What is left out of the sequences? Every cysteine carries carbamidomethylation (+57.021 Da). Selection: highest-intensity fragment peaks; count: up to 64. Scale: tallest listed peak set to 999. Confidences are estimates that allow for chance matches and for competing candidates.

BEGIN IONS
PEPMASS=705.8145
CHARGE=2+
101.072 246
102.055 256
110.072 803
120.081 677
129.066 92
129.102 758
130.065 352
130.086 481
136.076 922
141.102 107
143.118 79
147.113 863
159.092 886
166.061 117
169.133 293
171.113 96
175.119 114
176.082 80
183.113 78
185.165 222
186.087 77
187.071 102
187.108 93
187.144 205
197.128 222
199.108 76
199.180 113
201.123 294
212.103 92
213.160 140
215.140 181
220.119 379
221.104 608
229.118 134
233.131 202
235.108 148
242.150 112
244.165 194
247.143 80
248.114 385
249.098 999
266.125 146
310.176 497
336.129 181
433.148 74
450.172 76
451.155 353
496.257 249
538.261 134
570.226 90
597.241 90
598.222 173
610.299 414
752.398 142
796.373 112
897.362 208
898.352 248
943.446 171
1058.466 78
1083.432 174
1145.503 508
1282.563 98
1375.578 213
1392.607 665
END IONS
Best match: QHSDFWNWYK
Probability correct: 99%
Mods: none
Precursor error: -0.6 ppm
Intensity explained: 61%
From protein: Actinodin1 (and1, E7F5V5)
Location: 64-73
Taxon: Danio rerio
Residues the ladder does not order: none
Matched peaks: 147.113 [y1+]; 310.176 [y2+]; 496.257 [y3+]; 610.299 [y4+]; 796.373 [y5+]; 943.446 [y6+]; 1058.466 [y7+]; 1145.503 [y8+]; 1282.563 [y9+]; 266.125 [b2+]; 129.102 [y1-H2O+]; 130.086 [y1-NH3+]; 248.114 [b2-H2O+]; 249.098 [b2-NH3+]; 336.129 [b3-NH3+]; 450.172 [b4-H2O+]; 451.155 [b4-NH3+]; 597.241 [b5-H2O+]; 598.222 [b5-NH3+]; 897.362 [b7-H2O+]; 898.352 [b7-NH3+]; 101.072 [a1+]; 110.072 [imm. H]; 120.081 [imm. F]; 136.076 [imm. Y]; 159.092 [imm. W]

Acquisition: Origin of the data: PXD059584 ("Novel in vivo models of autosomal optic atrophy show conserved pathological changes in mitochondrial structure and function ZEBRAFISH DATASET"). The sample was obtained from Danio rerio. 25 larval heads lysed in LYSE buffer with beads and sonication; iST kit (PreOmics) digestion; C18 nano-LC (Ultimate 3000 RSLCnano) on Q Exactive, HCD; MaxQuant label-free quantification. Sample conditions: material: larval heads. Proteolysis was carried out with trypsin. MS/MS acquired on Q Exactive. Fragment peaks have been charge-reduced to 1+ wherever their charge could be determined.